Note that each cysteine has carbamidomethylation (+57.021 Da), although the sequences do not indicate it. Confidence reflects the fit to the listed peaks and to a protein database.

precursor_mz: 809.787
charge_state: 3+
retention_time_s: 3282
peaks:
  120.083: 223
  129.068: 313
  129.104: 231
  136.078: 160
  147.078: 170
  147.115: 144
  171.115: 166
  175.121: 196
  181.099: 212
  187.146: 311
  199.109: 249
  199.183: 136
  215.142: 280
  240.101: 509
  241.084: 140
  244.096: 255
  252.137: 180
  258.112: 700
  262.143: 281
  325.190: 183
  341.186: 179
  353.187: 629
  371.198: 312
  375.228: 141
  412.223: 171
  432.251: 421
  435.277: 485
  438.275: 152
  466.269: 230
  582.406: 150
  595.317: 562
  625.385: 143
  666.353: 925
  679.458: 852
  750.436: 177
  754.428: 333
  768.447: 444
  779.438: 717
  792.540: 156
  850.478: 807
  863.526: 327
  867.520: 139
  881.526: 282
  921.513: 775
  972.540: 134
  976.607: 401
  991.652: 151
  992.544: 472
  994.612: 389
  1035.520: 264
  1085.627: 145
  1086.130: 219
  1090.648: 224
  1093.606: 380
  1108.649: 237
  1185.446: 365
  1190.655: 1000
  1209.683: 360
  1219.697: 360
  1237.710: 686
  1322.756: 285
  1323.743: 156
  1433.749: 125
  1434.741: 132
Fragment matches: 129.10 (y1-H2O), 136.08 (Imm-Y), 147.12 (y1), 171.12 (internal GL), 181.10 (internal PT-H2O), 199.11 (internal PT), 244.10 (internal NE), 262.14 (y2), 341.19 (internal PTAA), 375.23 (y3), 412.22 (internal PTAAA), 432.25 (y4), 595.32 (y5), 666.35 (y6), 779.44 (y7), 850.48 (y8), 863.53 (b8-H2O), 881.53 (b8), 921.51 (y9), 976.61 (b9-H2O), 992.54 (y10), 994.61 (b9), 1090.65 (b10-H2O), 1093.61 (y11), 1108.65 (b10), 1190.66 (y12), 1219.70 (b11-H2O), 1237.71 (b11), 1433.75 (y14), 1434.74 (y14 M+1)
Possible peptides:
1. (+42.01)-SGLNVLRVINEPTAAALAYGLDK (confidence 99%)
Calculated mass: 2426.3169 Da | Intensity explained: 54% | Bond coverage: 15 of 22 | Protein: Stress-70 protein, mitochondrial (HSPA9, P38646) | Protein positions: 212-234 | Organism: Homo sapiens | Order taken from the database: S1-V8

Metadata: The analysed material came from Homo sapiens. Acquired with HCD fragmentation.